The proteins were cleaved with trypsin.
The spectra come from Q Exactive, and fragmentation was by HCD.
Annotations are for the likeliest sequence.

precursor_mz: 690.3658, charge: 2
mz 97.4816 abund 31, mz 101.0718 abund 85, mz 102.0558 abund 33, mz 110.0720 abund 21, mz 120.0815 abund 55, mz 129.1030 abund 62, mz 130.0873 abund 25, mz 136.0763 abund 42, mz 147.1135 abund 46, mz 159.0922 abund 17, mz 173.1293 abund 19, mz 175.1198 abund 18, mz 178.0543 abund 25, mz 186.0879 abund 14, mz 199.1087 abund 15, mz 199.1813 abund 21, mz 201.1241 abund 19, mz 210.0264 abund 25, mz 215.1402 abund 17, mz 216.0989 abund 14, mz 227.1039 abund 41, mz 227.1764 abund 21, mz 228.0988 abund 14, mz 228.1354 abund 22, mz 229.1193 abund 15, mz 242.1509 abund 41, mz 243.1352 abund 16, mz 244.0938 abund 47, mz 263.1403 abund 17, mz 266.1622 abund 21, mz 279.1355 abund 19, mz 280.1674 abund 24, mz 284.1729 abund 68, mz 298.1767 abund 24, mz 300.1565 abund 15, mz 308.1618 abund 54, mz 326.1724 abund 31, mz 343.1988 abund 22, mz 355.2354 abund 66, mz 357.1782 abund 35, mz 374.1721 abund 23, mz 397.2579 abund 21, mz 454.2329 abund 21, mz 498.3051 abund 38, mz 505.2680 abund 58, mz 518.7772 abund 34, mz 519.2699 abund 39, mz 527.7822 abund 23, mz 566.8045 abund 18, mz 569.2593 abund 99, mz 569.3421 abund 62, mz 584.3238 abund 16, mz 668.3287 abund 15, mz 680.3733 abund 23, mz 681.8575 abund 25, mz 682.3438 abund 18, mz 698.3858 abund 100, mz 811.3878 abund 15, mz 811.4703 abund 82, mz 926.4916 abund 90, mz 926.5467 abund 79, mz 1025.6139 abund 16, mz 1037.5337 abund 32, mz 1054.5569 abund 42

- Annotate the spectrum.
  147.1135 = y_1 +K; 284.1729 = y_2 +H; 397.2579 = y_3 +I; 498.3051 = y_4 +T; 569.3421 = y_5 +A; 698.3858 = y_6 +E; 811.4703 = y_7 +L; 926.4916 = y_8 +D; 1054.5569 = y_9 +Q; 527.7822 = y_9++; 584.3238 = y_10++ +I; 326.1724 = b_3 +(-17.03)-QTI; 454.2329 = b_4 +Q; 569.2593 = b_5 +D; 682.3438 = b_6 +L; 811.3878 = b_7 +E; 129.1030 = y_1-H2O; 130.0873 = y_1-NH3; 266.1622 = y_2-H2O; 680.3733 = y_6-H2O; 1037.5337 = y_9-NH3; 518.7772 = y_9-H2O++; 519.2699 = y_9-NH3++; 308.1618 = b_3-H2O; 298.1767 = a_3; 681.8575 = precursor-NH3++; 201.1241 = internal DL-CO; 215.1402 = internal TI; 216.0989 = internal QD-CO; 229.1193 = internal DL; 242.1509 = internal IQ; 243.1352 = internal LE; 244.0938 = internal QD; 343.1988 = internal TIQ; 357.1782 = internal IQD; 101.0718 = immonium Q; 102.0558 = immonium E; 110.0720 = immonium H

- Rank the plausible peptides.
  {"(-17.03)-QTIQDLEATIHK": "99%"}

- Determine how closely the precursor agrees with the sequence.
  Taking 690.3619 as the calculated m/z, the error equals +5.7 ppm.